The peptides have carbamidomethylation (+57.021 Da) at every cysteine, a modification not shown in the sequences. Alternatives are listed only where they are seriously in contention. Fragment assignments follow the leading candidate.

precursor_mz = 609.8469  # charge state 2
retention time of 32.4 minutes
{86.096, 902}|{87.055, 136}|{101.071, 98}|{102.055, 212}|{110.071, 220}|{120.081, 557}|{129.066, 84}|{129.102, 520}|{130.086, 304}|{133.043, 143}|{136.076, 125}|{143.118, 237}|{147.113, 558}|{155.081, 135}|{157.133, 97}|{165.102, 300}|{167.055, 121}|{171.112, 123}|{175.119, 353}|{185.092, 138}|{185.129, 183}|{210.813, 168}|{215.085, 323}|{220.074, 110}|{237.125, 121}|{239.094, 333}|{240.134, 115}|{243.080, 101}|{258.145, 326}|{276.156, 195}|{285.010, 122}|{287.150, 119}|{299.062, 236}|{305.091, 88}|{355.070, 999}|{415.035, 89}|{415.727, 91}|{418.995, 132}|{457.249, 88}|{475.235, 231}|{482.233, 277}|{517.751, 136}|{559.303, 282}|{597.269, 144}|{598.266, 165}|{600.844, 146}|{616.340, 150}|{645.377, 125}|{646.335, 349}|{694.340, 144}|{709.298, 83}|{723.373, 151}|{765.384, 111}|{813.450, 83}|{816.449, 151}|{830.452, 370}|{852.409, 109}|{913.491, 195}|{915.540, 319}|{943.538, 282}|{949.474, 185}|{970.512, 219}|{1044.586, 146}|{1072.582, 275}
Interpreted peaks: 147.113 -> y1, 276.156 -> y2, 816.449 -> y7, 645.377 -> b5, 830.452 -> b7, 415.727 -> b7^2, 943.538 -> b8, 1072.582 -> b9, 129.102 -> y1-H2O, 130.086 -> y1-NH3, 258.145 -> y2-H2O, 287.150 -> b2-NH3, 915.540 -> a8, 1044.586 -> a9, 600.844 -> parent-H2O^2, 86.096 -> imm. L/I, 101.071 -> imm. Q, 102.055 -> imm. E, 120.081 -> imm. F
Putative peptide: FRVLEQGLEK
Probability: 0.99
Theoretical neutral mass: 1217.6768 Da | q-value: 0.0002 | Observed mass: 1217.679 Da | Stretches of unproven order: F1-V3, L4-E5, Q6-G7

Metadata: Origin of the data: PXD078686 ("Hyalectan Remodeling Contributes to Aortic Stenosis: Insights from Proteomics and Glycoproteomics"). The biological source of the sample is Homo sapiens. Recorded for this sample: material: aortic valve leaflet; extract: 4 M guanidine hydrochloride extract (core matrisome), deglycosylated. The peptides result from digestion with trypsin. Fragment spectra were generated by HCD and measured on Q Exactive HF.